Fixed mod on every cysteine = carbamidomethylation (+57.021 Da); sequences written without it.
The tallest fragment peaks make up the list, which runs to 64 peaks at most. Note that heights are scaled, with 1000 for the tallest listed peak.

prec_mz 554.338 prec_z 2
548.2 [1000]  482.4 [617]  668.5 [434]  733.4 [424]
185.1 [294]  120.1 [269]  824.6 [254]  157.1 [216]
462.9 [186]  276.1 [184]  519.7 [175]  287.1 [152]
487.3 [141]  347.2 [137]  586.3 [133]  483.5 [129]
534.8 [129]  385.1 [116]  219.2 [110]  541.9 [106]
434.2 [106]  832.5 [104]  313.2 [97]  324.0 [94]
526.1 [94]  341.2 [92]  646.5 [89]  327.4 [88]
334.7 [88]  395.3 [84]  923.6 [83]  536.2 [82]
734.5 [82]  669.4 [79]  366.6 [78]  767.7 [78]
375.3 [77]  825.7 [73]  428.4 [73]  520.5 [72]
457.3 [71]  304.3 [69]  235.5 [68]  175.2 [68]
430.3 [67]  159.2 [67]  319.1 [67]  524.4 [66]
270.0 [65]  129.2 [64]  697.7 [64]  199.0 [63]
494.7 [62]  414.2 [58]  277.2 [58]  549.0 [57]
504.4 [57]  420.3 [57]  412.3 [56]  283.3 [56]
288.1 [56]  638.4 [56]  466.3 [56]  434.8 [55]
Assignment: ALVGVWPPIR
P(correct): 0.99
Could also be: -
Formula: C54H86N14O11
Theoretical neutral mass: 1106.6600 Da
Share of listed intensity explained: 32%
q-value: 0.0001
Protein's organism: Methylorubrum extorquens
Measured neutral mass: 1106.661 Da
Order taken from the database: A1-L2, P7-I9
Fragment assignments:
  157.1 a2 or y1-H2O
  159.2 imm. W
  175.2 y1
  185.1 b2
  313.2 a4
  334.7 y5++
  341.2 b4
  482.4 y4
  483.5 y4 M+1
  668.5 y5
  669.4 y5 M+1
  767.7 y6
  824.6 y7
  825.7 y7 M+1
  923.6 y8

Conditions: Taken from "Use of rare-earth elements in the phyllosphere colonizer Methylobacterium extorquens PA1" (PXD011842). This one is from Methylorubrum extorquens PA1. Sample conditions: strain: PA1; material: bacterial cells; setting: in planta (Arabidopsis thaliana phyllosphere). Protease used: trypsin. Instrument used: Orbitrap Fusion. Fragmentation used: HCD. The fragment scans are low resolution (about ±0.5 m/z).